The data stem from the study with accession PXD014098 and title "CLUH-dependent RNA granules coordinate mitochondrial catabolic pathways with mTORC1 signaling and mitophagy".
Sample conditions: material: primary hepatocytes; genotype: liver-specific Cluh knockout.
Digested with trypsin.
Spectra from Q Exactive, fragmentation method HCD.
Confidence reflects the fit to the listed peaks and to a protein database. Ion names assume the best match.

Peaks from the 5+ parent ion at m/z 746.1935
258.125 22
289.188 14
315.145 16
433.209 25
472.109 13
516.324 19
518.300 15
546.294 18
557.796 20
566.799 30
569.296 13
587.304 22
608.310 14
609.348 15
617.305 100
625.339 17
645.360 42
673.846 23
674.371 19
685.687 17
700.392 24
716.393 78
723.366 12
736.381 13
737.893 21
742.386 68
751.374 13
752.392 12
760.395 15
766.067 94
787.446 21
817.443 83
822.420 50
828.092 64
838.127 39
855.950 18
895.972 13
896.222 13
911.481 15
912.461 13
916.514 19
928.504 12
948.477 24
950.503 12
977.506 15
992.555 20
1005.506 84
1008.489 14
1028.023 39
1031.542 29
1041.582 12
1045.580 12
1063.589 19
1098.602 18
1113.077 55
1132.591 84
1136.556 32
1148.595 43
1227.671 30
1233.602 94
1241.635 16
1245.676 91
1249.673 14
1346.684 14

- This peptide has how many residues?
  Residue count: 34.

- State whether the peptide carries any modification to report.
  Modifications to report: none.

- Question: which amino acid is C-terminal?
  K (lysine).

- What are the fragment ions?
  258.125 int. WA | 289.188 y3 | 315.145 int. WAG | 433.209 b4 | 518.300 a5 | 546.294 b5 | 557.796 b10-H2O^2 | 566.799 b10^2 | 617.305 y12^2 | 645.360 y6 | 673.846 y13^2 | 685.687 y19^3 | 716.393 y7 | 737.893 y14^2 | 742.386 y21^3 | 766.067 y22^3 | 817.443 y8 | 828.092 y23^3 | 855.950 y16^2 | 911.481 y17-NH3^2 | 916.514 b8 | 948.477 y9 | 977.506 y18^2 | 1005.506 y10 | 1028.023 y19^2 | 1031.542 b9 | 1113.077 y21^2 | 1132.591 b10 | 1136.556 y11 | 1148.595 y22^2 | 1227.671 b11-H2O | 1233.602 y12 | 1241.635 y23^2 | 1245.676 b11 | 1346.684 y13

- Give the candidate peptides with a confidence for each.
  FGLDLKLEDTLWAGLTDQHVKLPMGMTAENLAAK (0.99)

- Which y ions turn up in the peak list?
  y3, y6, y7, y8, y9, y10, y11, y12, y13, y14, y16, y18, y19, y21, y22 and y23.

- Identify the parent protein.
  3-ketoacyl-CoA thiolase, mitochondrial (Acaa2, Q8BWT1), residues 138 to 171.

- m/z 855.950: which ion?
  mz=855.950; ion=y16^2; description=the last 16 residues (HVKLPMGMTAENLAAK), charge 2+

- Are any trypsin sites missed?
  2 (after K6 and K21).